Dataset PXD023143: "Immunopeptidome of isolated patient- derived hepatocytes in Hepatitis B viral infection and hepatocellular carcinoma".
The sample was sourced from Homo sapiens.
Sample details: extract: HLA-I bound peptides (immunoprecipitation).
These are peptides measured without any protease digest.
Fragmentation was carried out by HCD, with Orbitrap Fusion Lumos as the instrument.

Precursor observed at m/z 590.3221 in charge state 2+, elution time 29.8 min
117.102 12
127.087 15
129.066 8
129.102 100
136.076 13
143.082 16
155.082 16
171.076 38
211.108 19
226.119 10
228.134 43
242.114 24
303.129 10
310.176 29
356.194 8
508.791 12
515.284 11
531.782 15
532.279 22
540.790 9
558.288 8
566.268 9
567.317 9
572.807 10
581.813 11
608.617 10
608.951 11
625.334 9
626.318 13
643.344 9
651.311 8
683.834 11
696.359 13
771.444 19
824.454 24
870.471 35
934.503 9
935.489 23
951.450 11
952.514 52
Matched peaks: 310.176 y2, 567.317 y5, 696.359 y6, 824.454 y7, 952.514 y8, 540.790 y9++, 228.134 b2, 356.194 b3, 870.471 b8, 934.503 y8-H2O, 935.489 y8-NH3, 531.782 y9-H2O++, 532.279 y9-NH3++, 211.108 b2-NH3, 581.813 precursor-NH3++, 136.076 Y immonium
Proposed sequence: VQQKESGLKY
Posterior probability: 99%
Modifications: none
Chemical formula: C52H86N14O17
Share of listed intensity explained: 45%
Backbone bonds with an ion: 6 of 9
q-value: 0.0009
Organism: Homo sapiens